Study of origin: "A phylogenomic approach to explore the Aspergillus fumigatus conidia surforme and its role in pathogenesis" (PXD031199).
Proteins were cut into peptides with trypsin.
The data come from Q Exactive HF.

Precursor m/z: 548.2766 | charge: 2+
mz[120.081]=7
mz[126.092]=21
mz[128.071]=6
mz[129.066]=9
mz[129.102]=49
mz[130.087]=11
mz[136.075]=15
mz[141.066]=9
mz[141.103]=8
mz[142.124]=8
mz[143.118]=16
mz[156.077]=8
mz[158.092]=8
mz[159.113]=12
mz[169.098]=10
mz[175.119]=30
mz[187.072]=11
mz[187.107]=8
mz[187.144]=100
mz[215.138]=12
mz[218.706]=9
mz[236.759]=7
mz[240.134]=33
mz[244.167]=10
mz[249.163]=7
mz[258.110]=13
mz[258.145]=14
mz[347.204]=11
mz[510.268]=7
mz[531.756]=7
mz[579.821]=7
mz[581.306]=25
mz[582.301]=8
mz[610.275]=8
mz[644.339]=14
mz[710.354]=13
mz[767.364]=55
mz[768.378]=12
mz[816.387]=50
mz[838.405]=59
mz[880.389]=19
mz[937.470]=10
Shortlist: {"ASVAGEAYTAR": "99%"}
Theoretical neutral mass: 1094.5356 Da | Intensity explained: 40% | Backbone bonds with an ion: 8 of 10 | Residues whose order the peaks leave open: A1-S2, T9-A10
Peak assignments: 136.075 [imm. Y]; 141.066 [b2-H2O]; 158.092 [y1-NH3]; 175.119 [y1]; 240.134 [b3-H2O]; 258.110 [AGE internal]; 258.145 [b3]; 347.204 [y3]; 510.268 [y4]; 581.306 [y5]; 710.354 [y6]; 767.364 [y7]; 838.405 [y8]; 937.470 [y9]